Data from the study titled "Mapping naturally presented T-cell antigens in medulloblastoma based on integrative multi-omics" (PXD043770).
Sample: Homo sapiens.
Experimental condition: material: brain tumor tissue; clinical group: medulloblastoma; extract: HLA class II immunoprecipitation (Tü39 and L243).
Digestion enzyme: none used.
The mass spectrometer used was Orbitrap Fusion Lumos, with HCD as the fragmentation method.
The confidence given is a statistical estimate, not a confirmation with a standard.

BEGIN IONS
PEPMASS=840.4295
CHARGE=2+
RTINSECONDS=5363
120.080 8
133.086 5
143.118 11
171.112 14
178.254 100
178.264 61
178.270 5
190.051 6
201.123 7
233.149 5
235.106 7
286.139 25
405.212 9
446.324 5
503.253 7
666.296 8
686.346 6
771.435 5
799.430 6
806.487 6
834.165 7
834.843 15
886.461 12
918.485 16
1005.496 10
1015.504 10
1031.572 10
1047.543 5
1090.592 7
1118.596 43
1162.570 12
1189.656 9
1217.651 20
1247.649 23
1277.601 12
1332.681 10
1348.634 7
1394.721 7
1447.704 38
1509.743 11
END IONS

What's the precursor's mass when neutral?
Neutral mass = 2 × (m/z − 1.00728) = 1678.844 Da.

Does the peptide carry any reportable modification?
No, nothing to report.

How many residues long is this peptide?
15 residues.

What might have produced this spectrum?
1. VADFESLSRIVDDLT	secure, 99%

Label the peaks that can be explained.
imm(F) (120.08), a_2 (143.12), b_2 (171.11), int. SL (201.12), y_2 (233.15), b_3 (286.14), b_9²⁺ (503.25), y_8 (918.49), b_9 (1005.50), y_9 (1031.57), a_11 (1189.66), b_11 (1217.65), y_11 (1247.65), b_12 (1332.68), y_12 (1394.72), b_13 (1447.70), y_13 (1509.74)

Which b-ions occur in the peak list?
b2, b3, b9, b11, b12 and b13.

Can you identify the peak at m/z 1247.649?
The signal at m/z 1247.649 is annotated y_11: the last 11 residues (ESLSRIVDDLT), charge 1+.

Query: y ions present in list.
y2, y8, y9, y11, y12 and y13.